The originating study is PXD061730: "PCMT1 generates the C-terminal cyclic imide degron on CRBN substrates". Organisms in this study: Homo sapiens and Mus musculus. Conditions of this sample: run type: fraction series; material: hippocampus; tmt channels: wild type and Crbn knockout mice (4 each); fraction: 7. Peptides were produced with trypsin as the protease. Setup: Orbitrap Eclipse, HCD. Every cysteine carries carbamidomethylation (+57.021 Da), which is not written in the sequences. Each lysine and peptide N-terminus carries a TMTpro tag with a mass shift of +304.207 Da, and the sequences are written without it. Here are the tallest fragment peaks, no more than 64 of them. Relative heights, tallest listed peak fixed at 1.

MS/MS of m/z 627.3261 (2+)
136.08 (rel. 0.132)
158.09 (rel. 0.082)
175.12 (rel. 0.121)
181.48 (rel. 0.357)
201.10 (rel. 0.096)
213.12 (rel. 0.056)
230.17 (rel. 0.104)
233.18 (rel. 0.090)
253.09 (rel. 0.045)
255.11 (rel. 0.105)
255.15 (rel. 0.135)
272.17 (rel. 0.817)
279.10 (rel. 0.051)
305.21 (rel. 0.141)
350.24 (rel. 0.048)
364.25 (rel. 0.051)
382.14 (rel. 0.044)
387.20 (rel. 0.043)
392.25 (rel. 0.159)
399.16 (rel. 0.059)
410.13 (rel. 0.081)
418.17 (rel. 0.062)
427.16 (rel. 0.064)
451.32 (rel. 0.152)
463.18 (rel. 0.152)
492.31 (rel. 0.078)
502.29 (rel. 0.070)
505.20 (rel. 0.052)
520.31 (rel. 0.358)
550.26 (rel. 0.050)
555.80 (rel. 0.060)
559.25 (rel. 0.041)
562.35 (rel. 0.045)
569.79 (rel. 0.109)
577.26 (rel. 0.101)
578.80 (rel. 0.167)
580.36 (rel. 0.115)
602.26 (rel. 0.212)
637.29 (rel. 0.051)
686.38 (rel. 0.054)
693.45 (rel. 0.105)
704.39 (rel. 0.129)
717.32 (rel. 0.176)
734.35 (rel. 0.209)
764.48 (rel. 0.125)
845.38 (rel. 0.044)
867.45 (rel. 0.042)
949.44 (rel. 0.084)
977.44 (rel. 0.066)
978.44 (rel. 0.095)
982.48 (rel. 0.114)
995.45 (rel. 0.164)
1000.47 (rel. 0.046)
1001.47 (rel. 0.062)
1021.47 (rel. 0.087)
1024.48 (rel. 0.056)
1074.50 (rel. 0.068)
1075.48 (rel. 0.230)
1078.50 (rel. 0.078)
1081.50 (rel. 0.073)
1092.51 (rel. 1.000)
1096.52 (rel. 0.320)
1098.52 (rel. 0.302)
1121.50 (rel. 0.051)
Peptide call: SQPSYDRP (0.99)
Matched intensity: 36%
Taxon: Mus musculus
Observed mass: 1252.638 Da
Specificity: one end was not made by the enzyme
Order not shown by the fragments: none
Annotated peaks: 136.08 [imm. Y], 255.15 [y2-NH3], 272.17 [y2], 305.21 [intact tag], 364.25 [a1], 387.20 [y3], 392.25 [b1], 463.18 [internal PSYD], 492.31 [a2], 502.29 [b2-H2O], 520.31 [b2], 550.26 [y4], 569.79 [b7²⁺], 637.29 [y5], 686.38 [b4-H2O], 704.39 [b4], 717.32 [y6-NH3], 734.35 [y6], 845.38 [y7-NH3], 867.45 [b5], 982.48 [b6]